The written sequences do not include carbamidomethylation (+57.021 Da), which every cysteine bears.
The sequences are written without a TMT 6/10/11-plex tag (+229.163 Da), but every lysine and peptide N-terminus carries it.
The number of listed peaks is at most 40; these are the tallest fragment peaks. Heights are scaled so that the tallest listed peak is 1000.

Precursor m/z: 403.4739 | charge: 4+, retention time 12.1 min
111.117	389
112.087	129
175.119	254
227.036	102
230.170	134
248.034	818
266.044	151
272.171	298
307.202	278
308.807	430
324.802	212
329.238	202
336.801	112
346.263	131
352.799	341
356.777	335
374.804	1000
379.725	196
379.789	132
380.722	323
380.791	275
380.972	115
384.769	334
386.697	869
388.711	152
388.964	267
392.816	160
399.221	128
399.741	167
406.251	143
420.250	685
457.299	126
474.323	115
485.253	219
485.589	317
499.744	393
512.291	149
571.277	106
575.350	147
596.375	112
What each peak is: {"175.119": "y1 +R", "272.171": "y2 +P", "386.697": "y6^2", "499.744": "y8^2 +PE", "329.238": "b1 +V", "457.299": "b2 +Q", "307.202": "b3^2 +R", "420.250": "b5^2 +PE", "512.291": "b7^2 +PS", "571.277": "y4-17", "596.375": "b3-17", "399.221": "parent-17^4", "112.087": "immonium R-17", "230.170": "intact tag"}
Assignment: VQRPEPSCRPR
How sure: 0.99
Formula: C64[13C]4H116N23[15N]O19S
Bonds covered: 7 of 10
Protein: Microtubule-associated protein 6 (Map6, Q7TSJ2)
Taxon: Mus musculus
Neutral mass: 1609.866 Da

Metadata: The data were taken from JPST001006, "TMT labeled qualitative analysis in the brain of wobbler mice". Source species: Mus musculus. Conditions of this sample: material: brain; tmt mix: wobbler and wild type; fraction: 5. Enzyme used for proteolysis: trypsin. Note that the instrument was Q Exactive.